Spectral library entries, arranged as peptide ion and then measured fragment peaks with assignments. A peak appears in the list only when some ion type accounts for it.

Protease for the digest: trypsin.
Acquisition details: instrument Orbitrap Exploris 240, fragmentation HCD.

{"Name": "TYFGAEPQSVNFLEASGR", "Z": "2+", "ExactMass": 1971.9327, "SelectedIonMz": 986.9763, "m_z": [175.12, 237.12, 265.12, 276.13, 319.17, 390.21, 405.18, 519.25, 522.23, 632.33, 651.27, 652.83, 779.40, 893.45, 992.52, 1079.55, 1207.60, 1304.66, 1433.70, 1504.74, 1561.76, 1708.84], "y": [10, 21, 17, 7, 4, 9, 8, 7, 6, 5, 6, 14, 5, 14, 6, 13, 5, 100, 12, 4, 10, 4], "ion": ["y1", "a2", "b2", "int(FGA)", "y3", "y4", "int(FGAE)", "y5", "b5-H2O", "y6", "b6-H2O", "y12++", "y7", "y8", "y9", "y10", "y11", "y12", "y13", "y14", "y15", "y16"]}
Reliability: 99%

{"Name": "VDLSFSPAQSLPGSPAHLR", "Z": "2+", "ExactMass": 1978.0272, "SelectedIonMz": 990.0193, "m_z": [169.10, 175.12, 201.12, 207.11, 215.10, 235.11, 288.20, 297.16, 316.15, 322.14, 328.19, 384.19, 397.21, 415.22, 425.26, 497.27, 534.29, 544.28, 562.29, 593.35, 631.31, 649.32, 657.35, 665.86, 680.38, 709.38, 737.40, 817.43, 826.43, 834.46, 882.98, 947.54, 981.02, 981.51, 1014.49, 1032.50, 1034.57, 1162.63, 1233.67, 1313.71, 1330.72, 1417.76, 1564.81, 1651.86], "y": [3, 10, 3, 2, 6, 4, 5, 12, 4, 3, 5, 8, 8, 6, 4, 4, 3, 3, 2, 15, 4, 5, 2, 11, 3, 6, 5, 6, 2, 100, 3, 15, 3, 4, 2, 3, 27, 12, 7, 5, 73, 26, 6, 4], "ion": ["int(PA)", "y1", "int(LS)", "int(SF-CO)", "b2", "int(SF)", "y2", "int(PAQ)", "int(DLS)", "int(SFS)", "b3", "int(SPAQ)", "b4-H2O", "b4", "y3", "int(PAQSL)", "a5", "b5-H2O", "b5", "y5", "b6-H2O", "b6", "y13-NH3++", "y13++", "y6", "y14++", "y7", "y8-NH3", "y16++", "y8", "y17++", "y9", "parent-H2O++", "parent-NH3++", "b10-H2O", "b10", "y10", "y11", "y12", "y13-NH3", "y13", "y14", "y15", "y16"]}
Reliability: 99%

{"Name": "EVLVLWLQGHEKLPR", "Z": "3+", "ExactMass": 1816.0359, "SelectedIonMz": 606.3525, "m_z": [159.09, 175.12, 201.12, 211.11, 229.12, 272.17, 324.19, 342.20, 385.25, 482.77, 539.31, 623.84, 632.35, 688.89, 738.43, 779.45, 794.97, 836.47, 964.53, 1077.62], "y": [38, 38, 100, 13, 44, 43, 20, 21, 13, 15, 39, 15, 69, 64, 30, 15, 26, 43, 40, 24], "ion": ["immonium W", "y1", "a2", "b2-H2O", "b2", "y2", "b3-H2O", "b3", "y3", "y8++", "y9++", "y10-NH3++", "y10++", "y11++", "y12++", "y6", "y13++", "y7", "y8", "y9"]}
Reliability: 99%